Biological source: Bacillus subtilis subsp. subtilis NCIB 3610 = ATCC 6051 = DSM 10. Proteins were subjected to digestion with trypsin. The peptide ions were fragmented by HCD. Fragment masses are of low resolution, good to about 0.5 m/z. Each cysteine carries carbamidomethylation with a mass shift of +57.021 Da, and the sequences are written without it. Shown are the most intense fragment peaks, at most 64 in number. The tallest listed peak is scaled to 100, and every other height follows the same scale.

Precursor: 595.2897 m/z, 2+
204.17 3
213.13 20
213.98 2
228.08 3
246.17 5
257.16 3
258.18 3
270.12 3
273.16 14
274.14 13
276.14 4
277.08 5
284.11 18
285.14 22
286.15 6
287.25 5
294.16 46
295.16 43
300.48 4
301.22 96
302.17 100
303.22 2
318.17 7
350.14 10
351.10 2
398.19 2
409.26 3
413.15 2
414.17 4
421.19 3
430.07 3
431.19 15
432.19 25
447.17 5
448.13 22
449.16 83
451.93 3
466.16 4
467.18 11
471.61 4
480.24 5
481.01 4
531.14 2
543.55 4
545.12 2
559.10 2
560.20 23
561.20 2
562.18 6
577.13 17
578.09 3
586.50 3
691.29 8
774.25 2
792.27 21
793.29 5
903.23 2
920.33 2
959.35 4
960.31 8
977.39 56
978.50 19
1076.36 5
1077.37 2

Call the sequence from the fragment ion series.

The precursor at m/z 595.2897 with charge 2+ has a neutral mass of 1188.565 Da.

The y ions, taken from the C-terminus, build up from water plus a proton (19.018):
y2 204.17: +185.15 = a gap, perhaps A + N, or G + K/Q
y3 318.17: +114.00 = N
y4 447.17: +129.00 = E
y5 562.18: +115.01 = D
y6 691.29: +129.11 = E
y7 792.27: +100.98 = T
y8 920.33: +128.06 = K/Q
y9 977.39: +57.06 = G
y10 1076.36: +98.97 = V
Between the last y ion and the whole peptide (MH+): 113.21 = L/I

b ladder from the N-terminus, baseline proton = 1.007:
b2 213.13: +212.12 = a gap, perhaps D + P, or L/I + V
b3 270.12: +56.99 = G
b4 398.19: +128.07 = K/Q

These singly charged ions give only part of the sequence: LVG(K/Q)TEDEN{185.15}. L is written for L/I.

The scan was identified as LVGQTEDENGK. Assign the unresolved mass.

185.15: GK, 185.116 by calculation
Total: 1188.562 Da calculated, 1188.565 Da from the precursor.

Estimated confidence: secure
Marked peaks: y2 +GK = 204.17; y3 +N = 318.17; y4 +E = 447.17; y5 +D = 562.18; y6 +E = 691.29; y7 +T = 792.27; y8 +Q = 920.33; y9 +G = 977.39; y10 +V = 1076.36; b2 +LV = 213.13; b3 +G = 270.12; b4 +Q = 398.19; y4-17 = 430.07; y5-17 = 545.12; y7-18 = 774.25; y9-18 = 959.35; y9-17 = 960.31; y7 M+1 = 793.29; y9 M+1 = 978.50; y10 M+1 = 1077.37